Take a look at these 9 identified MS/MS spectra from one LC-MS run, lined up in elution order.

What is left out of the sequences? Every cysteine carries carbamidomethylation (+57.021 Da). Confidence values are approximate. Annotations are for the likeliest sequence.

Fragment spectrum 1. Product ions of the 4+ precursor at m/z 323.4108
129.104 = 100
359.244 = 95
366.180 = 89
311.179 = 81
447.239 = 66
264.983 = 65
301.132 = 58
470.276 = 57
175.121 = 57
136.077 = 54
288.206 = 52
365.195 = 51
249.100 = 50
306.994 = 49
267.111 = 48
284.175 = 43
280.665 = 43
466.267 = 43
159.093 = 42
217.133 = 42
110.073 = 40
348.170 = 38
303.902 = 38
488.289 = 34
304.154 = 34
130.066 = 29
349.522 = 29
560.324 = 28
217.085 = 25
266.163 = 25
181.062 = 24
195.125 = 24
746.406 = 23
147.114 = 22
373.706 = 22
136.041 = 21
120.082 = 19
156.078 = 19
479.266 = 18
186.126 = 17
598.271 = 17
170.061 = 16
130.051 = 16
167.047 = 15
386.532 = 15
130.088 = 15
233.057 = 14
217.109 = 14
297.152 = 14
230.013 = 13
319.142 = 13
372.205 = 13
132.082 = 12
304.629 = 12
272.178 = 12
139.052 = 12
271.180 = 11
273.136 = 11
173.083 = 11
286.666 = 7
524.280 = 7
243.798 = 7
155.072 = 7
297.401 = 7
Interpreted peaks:
mz,ion
110.07,immonium H
129.10,y1-18
130.09,y1-17
136.08,immonium Y
147.11,y1
159.09,immonium W
217.09,a2
266.16,y2-18
280.67,y4(2+)
284.18,y2
311.18,y7(3+)
349.52,y8(3+)
365.20,y5-17(2+)
372.21,internal-GKW
373.71,y5(2+)
447.24,y3
466.27,y7(2+)
560.32,y4
746.41,y5
Peptide: DEN[Deamidated]GKWLYHK (0.99)
Formula: C59H83N15O18 | Source protein: Aldo-keto reductase family 1 member D1 (AKR1D1, P51857) | Precursor neutral mass: 1289.614 Da

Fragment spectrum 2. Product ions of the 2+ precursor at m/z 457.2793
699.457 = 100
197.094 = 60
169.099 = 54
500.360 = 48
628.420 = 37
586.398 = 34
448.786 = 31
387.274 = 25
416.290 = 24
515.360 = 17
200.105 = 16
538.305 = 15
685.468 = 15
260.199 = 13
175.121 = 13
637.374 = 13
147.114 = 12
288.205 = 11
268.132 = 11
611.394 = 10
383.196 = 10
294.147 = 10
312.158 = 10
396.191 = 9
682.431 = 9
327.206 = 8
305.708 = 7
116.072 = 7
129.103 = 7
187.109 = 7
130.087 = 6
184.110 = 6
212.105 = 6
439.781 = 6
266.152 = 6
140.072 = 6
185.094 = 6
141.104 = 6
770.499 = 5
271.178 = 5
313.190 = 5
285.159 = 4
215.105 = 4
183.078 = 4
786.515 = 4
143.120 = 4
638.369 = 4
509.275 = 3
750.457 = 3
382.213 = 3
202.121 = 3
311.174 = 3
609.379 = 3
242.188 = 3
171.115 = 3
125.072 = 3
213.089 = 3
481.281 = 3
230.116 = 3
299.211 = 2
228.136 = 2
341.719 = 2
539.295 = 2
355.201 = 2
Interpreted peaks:
mz,ion
116.07,a1
175.12,y1
187.11,a2
197.09,b2-18
200.11,internal-AQ
215.11,b2
268.13,b3-18
271.18,y2-17
288.21,y2
313.19,internal-AQI
341.72,y6-17(2+)
387.27,y3
396.19,b4-18
500.36,y4
509.28,b5-18
611.39,y5-17
628.42,y5
682.43,y6-17
699.46,y6
770.50,y7
Peptide: [Acetyl]-TAAQIVLR (0.99)
Formula: C40H72N12O12 | Source protein: Aldo-keto reductase family 1 member D1 (AKR1D1, P51857) | Precursor neutral mass: 912.544 Da

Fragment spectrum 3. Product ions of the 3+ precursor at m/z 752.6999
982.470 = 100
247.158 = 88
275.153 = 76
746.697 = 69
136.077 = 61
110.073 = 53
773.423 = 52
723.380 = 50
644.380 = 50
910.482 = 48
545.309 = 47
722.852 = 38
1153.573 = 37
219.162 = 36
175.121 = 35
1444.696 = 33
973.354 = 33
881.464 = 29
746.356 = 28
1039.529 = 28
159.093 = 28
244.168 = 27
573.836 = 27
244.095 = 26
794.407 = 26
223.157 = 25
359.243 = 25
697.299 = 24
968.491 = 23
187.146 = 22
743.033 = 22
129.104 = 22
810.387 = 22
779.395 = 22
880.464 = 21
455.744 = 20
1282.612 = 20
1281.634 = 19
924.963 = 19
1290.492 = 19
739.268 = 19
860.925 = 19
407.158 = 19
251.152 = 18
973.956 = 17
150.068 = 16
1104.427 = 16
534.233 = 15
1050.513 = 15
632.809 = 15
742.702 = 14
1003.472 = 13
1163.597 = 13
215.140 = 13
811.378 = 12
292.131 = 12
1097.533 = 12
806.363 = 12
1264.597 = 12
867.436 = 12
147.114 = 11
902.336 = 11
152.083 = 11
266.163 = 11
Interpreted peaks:
mz,ion
110.07,immonium H
136.08,immonium Y
152.08,a1
175.12,y1
244.10,internal-NE
275.15,b2-18
292.13,internal-YQ
359.24,y3
407.16,internal-DGAY
455.74,y8(2+)
545.31,y5
632.81,y11-17(2+)
644.38,y6
722.85,y12(2+)
746.70,parent-18(3+)
773.42,y7
779.40,y13(2+)
860.93,y14(2+)
910.48,y8
924.96,y16(2+)
973.96,y17-17(2+)
982.47,y17(2+)
1039.53,y9
1153.57,y10
1264.60,y11-17
1281.63,y11
1444.70,y12
Peptide: [Acetyl]-HIDGAYIYQNEHEVGEAIR (0.99)
Formula: C99H146N28O33 | Source protein: Aldo-keto reductase family 1 member D1 (AKR1D1, P51857) | Precursor neutral mass: 2255.078 Da

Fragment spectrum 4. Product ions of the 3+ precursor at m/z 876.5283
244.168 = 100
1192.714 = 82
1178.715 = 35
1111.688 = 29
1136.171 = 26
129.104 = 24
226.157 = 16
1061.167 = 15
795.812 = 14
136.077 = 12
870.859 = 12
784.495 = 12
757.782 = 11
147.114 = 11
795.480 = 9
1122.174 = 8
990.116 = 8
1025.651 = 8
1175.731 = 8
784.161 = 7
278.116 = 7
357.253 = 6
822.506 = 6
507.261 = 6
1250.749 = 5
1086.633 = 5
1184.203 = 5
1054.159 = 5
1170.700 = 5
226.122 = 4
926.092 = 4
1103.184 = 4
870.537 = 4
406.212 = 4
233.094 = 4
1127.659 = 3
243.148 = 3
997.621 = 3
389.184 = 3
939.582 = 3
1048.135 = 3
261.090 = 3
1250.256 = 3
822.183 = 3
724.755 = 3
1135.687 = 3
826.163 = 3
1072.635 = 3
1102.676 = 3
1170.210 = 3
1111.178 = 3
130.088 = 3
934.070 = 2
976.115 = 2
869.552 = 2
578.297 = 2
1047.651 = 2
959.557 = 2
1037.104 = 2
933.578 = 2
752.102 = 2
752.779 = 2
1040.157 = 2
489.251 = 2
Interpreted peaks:
mz,ion
129.10,y1-18
130.09,y1-17
136.08,immonium Y
147.11,y1
226.16,y2-18
243.15,internal-NK
244.17,y2
261.09,b2-17
278.12,b2
357.25,y3
389.18,b3-17
406.21,b3
489.25,b4-18
507.26,b4
578.30,b5
784.16,y21(3+)
784.50,y21(3+) isotope
869.55,y15(2+)
870.54,parent-18(3+)
870.86,parent-17(3+)
926.09,y16(2+)
990.12,y17(2+)
1025.65,y18(2+)
1037.10,b18(2+)
1061.17,y19(2+)
1086.63,b19(2+)
1102.68,y20-18(2+)
1103.18,y20-17(2+)
1111.69,y20(2+)
1127.66,b20-17(2+)
1136.17,b20(2+)
1175.73,y21(2+)
1184.20,b21-17(2+)
1192.71,b21(2+)
Peptide: YNKTAAQIVLRFNIQRGVVVIPK (0.99)
Formula: C121H203N35O30 | Source protein: Aldo-keto reductase family 1 member D1 (AKR1D1, P51857) | Precursor neutral mass: 2626.563 Da

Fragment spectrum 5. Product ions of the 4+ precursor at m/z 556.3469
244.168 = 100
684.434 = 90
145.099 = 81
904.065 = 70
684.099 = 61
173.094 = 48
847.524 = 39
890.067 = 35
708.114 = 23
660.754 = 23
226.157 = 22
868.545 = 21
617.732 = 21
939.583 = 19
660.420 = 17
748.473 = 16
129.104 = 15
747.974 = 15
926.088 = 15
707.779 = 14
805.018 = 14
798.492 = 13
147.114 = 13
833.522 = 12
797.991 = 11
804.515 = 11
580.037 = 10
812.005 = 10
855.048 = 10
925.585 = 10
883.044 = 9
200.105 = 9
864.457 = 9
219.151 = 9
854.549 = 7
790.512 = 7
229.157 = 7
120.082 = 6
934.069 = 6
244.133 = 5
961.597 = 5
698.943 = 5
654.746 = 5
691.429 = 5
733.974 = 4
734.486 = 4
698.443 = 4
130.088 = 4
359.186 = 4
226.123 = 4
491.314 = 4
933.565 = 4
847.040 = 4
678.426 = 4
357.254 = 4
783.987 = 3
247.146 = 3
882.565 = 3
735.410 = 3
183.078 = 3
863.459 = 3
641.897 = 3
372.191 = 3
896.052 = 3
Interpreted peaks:
mz,ion
120.08,immonium F
129.10,y1-18
130.09,y1-17
145.10,a2
147.11,y1
173.09,b2
200.11,internal-AQ
226.12,b3-18
226.16,y2-18
244.13,b3
244.17,y2
357.25,y3
372.19,b4
580.04,y15(3+)
617.73,y16(3+)
660.42,y17(3+)
660.75,y17(3+) isotope
684.10,y18(3+)
684.43,y18(3+) isotope
707.78,y19(3+)
708.11,y19(3+) isotope
926.09,y16(2+)
933.57,b17(2+)
934.07,b17(2+) isotope
Peptide: TAAQIVLRFNIQRGVVVIPK (0.90)
Formula: C102H176N30O25 | Source protein: Aldo-keto reductase family 1 member D1 (AKR1D1, P51857) | Precursor neutral mass: 2221.358 Da

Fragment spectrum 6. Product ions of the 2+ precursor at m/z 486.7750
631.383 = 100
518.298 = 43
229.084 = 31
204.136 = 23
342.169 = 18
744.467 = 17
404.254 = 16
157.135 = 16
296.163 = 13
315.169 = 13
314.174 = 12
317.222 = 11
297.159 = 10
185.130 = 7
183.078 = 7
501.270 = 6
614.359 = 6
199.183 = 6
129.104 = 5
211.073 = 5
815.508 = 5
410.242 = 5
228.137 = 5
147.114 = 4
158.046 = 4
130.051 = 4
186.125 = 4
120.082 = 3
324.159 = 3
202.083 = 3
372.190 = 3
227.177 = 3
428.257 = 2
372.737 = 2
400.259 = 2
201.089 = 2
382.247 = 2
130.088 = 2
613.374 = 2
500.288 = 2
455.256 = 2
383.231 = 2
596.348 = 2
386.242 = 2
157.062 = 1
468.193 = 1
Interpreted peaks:
mz,ion
129.10,y1-18
130.05,a1
130.09,y1-17
147.11,y1
157.14,internal-AL-28
158.05,b1
185.13,internal-AL
186.13,y2-18
199.18,internal-LL-28
201.09,a2
202.08,internal-NS
204.14,y2
211.07,b2-18
227.18,internal-LL
228.14,internal-LN
229.08,b2
297.16,internal-LNS-18
314.17,a3
315.17,internal-LNS
317.22,y3
324.16,b3-18
342.17,b3
372.19,internal-NSLG
372.74,y7(2+)
386.24,y4-18
404.25,y4
428.26,internal-LLNS
455.26,b4
500.29,y5-18
501.27,y5-17
518.30,y5
613.37,y6-18
614.36,y6-17
631.38,y6
744.47,y7
815.51,y8
Peptide: [Acetyl]-DALLNSLGK (0.99)
Formula: C42H73N11O15 | Source protein: Aldo-keto reductase family 1 member D1 (AKR1D1, P51857) | Precursor neutral mass: 971.535 Da

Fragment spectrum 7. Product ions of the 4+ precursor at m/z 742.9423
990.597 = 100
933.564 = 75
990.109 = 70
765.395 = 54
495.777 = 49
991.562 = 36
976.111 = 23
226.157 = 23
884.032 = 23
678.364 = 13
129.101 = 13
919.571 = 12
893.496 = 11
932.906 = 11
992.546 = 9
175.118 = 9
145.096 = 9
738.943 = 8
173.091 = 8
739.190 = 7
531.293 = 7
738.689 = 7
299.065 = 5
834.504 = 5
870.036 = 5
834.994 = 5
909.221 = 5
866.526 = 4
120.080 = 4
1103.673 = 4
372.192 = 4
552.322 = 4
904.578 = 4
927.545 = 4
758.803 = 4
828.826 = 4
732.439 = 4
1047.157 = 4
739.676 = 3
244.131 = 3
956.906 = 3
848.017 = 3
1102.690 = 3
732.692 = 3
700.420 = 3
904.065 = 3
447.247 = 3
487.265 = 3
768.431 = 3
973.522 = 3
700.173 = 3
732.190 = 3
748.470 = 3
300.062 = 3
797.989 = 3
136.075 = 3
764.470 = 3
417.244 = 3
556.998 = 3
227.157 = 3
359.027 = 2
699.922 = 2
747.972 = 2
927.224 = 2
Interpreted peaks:
mz,ion
120.08,immonium F
145.10,a2
173.09,b2
175.12,y1
226.16,internal-PK
244.13,b3
372.19,b4
417.24,y3
447.25,y7(2+)
487.27,y8-17(2+)
495.78,y8(2+)
531.29,y4
552.32,y9(2+)
678.36,y5
699.92,y24(4+)
700.17,y24(4+) isotope
700.42,y24(4+) 2nd isotope
738.69,parent-17(4+)
738.94,parent-17(4+) isotope
739.19,parent-17(4+) 2nd isotope
764.47,b21(3+)
765.40,y6
828.83,y21(3+)
834.50,b15(2+)
866.53,y22(3+)
884.03,b16(2+)
893.50,y7
909.22,y23(3+)
933.56,b17(2+)
973.52,y8-17
990.11,b18(2+)
1102.69,b20(2+)
Peptide: TAAQIVLRFNIQRGVVVIPKSFNLER (0.99)
Formula: C135H226N40O35 | Source protein: Aldo-keto reductase family 1 member D1 (AKR1D1, P51857) | Precursor neutral mass: 2967.740 Da

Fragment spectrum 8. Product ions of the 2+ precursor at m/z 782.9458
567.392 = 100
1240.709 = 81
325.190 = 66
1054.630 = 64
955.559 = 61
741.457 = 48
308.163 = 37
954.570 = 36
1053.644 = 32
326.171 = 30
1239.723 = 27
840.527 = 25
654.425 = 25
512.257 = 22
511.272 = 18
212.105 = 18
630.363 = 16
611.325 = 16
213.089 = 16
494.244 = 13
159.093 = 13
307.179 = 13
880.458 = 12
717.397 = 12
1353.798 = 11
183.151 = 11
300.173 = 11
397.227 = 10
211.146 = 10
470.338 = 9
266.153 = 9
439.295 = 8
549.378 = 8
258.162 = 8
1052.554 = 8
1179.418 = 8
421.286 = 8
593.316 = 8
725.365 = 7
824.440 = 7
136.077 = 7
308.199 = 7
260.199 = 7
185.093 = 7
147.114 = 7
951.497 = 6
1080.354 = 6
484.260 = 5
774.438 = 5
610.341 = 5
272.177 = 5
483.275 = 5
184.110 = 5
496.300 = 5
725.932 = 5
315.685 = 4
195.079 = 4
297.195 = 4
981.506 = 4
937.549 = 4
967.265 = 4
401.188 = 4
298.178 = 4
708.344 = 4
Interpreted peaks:
mz,ion
147.11,y1
159.09,immonium W
183.15,internal-PI-28
184.11,a2
185.09,internal-SP
195.08,b2-17
211.15,internal-PI
212.11,b2
260.20,y2
272.18,internal-IW-28
297.20,a3
300.17,internal-IW
307.18,b3-18
308.16,b3-17
308.20,internal-PPL
325.19,b3
397.23,internal-PIW
401.19,internal-WVN[Deamidated]
421.29,internal-PPLL
470.34,y4
483.28,a4
494.24,b4-17
496.30,internal-PIWV
511.27,b4
567.39,y5
593.32,b5-17
610.34,b5
611.33,internal-PIWVN[Deamidated]
654.43,y6
708.34,b6-17
725.37,b6
725.93,y13(2+)
741.46,y7
774.44,parent-17(2+)
824.44,b7
840.53,y8
937.55,y9-18
955.56,y9
1054.63,y10
1240.71,y11
1353.80,y12
Peptide: NPIWVN[Deamidated]VSSPPLLK (0.99)
Formula: C74H117N17O20 | Source protein: Aldo-keto reductase family 1 member D1 (AKR1D1, P51857) | Precursor neutral mass: 1563.877 Da

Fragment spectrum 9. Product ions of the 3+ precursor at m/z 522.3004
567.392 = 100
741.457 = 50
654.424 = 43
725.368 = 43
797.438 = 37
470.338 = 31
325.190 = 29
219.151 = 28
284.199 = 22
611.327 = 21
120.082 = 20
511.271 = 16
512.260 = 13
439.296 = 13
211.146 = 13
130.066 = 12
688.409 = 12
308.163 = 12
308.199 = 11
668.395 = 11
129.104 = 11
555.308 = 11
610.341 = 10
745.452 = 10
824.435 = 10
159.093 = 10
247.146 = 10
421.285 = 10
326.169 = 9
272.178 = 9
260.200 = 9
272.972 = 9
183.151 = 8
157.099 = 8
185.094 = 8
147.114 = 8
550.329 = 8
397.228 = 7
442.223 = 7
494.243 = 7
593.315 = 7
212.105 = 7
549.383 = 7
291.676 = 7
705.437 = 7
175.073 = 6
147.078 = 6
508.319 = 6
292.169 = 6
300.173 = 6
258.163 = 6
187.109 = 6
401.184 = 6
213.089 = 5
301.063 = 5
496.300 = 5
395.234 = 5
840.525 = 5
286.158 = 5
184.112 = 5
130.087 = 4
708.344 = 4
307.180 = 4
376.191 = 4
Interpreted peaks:
mz,ion
129.10,y1-18
130.09,y1-17
147.08,internal-SS-28
147.11,y1
157.10,internal-SP-28
159.09,immonium W
175.07,internal-SS
183.15,internal-PI-28
184.11,a2
185.09,internal-SP
187.11,internal-VS
211.15,internal-PI
212.11,b2
258.16,internal-WV-28
260.20,y2
272.18,internal-IW-28
284.20,y5(2+)
286.16,internal-WV
300.17,internal-IW
307.18,b3-18
308.16,b3-17
308.20,internal-PPL
325.19,b3
395.23,internal-SPPL
397.23,internal-PIW
401.18,internal-WVN[Deamidated]
421.29,internal-PPLL
470.34,y4
494.24,b4-17
496.30,internal-PIWV
511.27,b4
567.39,y5
593.32,b5-17
610.34,b5
611.33,internal-PIWVN[Deamidated]
654.42,y6
668.40,y12-18(2+)
708.34,b6-17
725.37,b6
741.46,y7
824.44,b7
840.53,y8
Peptide: NPIWVN[Deamidated]VSSPPLLK (0.95)
Formula: C74H117N17O20 | Source protein: Aldo-keto reductase family 1 member D1 (AKR1D1, P51857) | Precursor neutral mass: 1563.879 Da

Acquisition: The analysed material came from Homo sapiens. The proteins had been digested by trypsin. Ions fragmented via HCD.